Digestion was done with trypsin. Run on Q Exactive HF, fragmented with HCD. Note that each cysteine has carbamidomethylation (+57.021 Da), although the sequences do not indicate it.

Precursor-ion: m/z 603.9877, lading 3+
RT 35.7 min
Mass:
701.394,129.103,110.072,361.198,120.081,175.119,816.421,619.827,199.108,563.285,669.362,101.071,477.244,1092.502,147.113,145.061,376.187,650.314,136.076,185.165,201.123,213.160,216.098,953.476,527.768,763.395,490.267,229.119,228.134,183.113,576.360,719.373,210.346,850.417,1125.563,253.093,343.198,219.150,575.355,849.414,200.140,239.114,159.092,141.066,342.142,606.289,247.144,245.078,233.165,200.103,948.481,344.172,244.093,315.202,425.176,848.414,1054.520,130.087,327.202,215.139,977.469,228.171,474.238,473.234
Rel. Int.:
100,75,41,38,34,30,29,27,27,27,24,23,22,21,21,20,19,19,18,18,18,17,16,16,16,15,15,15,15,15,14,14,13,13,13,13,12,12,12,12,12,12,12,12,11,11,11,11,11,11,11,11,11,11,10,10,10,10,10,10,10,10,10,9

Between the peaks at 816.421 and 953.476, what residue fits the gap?
The gap amounts to 137.055; the matching residue is histidine (H) at residue mass 137.059.

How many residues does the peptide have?
A total of 18 residues.

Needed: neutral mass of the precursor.
1808.941 Da, where the mass equals 3 times (m/z − 1.00728).

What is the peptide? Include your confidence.
SGTNLVIATHDPSVVGSR - almost certain, 99%

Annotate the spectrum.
{"175.119": "y1", "701.394": "y7", "816.421": "y8", "953.476": "y9", "477.244": "y9²⁺", "1054.520": "y10", "527.768": "y10²⁺", "1125.563": "y11", "563.285": "y11²⁺", "619.827": "y12²⁺", "669.362": "y13²⁺", "145.061": "b2", "473.234": "b5", "342.142": "b4-H2O", "327.202": "internal-NLV", "343.198": "internal-SVVG", "425.176": "internal-ATHD", "110.072": "imm H"}

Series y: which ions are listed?
y1, y7, y8, y9, y10, y11, y12 and y13.

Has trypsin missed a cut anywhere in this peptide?
The peptide contains none.